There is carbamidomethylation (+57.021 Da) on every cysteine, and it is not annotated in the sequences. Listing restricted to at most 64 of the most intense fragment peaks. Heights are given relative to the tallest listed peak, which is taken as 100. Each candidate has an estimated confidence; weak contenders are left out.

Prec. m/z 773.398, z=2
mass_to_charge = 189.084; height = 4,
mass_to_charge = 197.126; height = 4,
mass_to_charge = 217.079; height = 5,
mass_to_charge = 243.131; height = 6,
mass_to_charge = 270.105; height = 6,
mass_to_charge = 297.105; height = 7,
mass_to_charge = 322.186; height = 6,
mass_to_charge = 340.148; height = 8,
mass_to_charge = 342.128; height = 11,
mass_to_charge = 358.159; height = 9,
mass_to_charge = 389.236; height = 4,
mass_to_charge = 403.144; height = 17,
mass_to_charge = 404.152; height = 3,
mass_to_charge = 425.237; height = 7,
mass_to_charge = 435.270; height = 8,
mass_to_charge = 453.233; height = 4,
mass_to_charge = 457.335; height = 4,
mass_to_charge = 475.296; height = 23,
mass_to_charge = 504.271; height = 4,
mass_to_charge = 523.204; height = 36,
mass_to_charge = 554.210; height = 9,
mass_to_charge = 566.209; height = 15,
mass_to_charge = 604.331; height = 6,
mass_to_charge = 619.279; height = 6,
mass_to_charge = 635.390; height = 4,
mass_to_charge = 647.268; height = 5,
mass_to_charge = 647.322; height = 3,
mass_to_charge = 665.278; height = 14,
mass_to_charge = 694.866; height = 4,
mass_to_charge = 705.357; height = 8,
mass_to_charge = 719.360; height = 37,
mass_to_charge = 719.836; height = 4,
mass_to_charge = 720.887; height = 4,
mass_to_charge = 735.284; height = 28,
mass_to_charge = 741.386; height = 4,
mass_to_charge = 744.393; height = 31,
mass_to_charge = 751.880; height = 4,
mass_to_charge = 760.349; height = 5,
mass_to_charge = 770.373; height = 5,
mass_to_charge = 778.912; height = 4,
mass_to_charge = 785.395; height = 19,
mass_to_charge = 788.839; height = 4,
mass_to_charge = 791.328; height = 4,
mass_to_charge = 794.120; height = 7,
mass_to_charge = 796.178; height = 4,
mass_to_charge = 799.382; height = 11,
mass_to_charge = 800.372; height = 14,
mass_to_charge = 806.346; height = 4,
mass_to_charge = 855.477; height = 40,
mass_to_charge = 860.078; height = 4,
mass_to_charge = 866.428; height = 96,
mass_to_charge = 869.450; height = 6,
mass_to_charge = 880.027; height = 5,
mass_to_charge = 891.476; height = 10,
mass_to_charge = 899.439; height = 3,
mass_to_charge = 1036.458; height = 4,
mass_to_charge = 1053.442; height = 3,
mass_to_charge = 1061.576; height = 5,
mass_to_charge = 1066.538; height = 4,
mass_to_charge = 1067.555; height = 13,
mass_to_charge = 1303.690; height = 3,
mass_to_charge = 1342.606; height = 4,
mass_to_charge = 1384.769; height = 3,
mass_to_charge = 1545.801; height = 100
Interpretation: EIGGQGLFVNEINR
Estimated confidence: very likely, 90%
Molecular formula: C67H108N20O22 | Calculated mass: 1544.7947 Da | Cleavages seen: 4 of 13 | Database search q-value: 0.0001 | Precursor neutral mass: 1544.781 Da | Residues the ladder does not order: E1-I2, G3-Q5, G6-L7, V9-R14
Peak assignments: {"precursor": 1545.801, "y(6)": 744.393, "b(8)-NH3": 785.395, "y(7)": 891.476, "b(2)": 243.131, "y(9)": 1061.576, "y(12)": 1303.690}

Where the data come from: Taxon: Cuniculiplasma divulgatum. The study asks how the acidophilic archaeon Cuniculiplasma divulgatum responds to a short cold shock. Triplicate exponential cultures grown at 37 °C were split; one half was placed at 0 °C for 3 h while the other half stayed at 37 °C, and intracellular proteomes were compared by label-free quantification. Cells bead-beaten in ammonium bicarbonate with protease inhibitors; RapiGest denaturation, DTT/iodoacetamide, overnight trypsin digestion; glycophosphorylase B standard spiked; nanoACQUITY UPLC with SYNAPT G2-Si label-free quantification. The sample: strain: S5 (JCM 30642T); material: cells; medium: modified DSMZ medium 88. The proteins were cleaved with trypsin.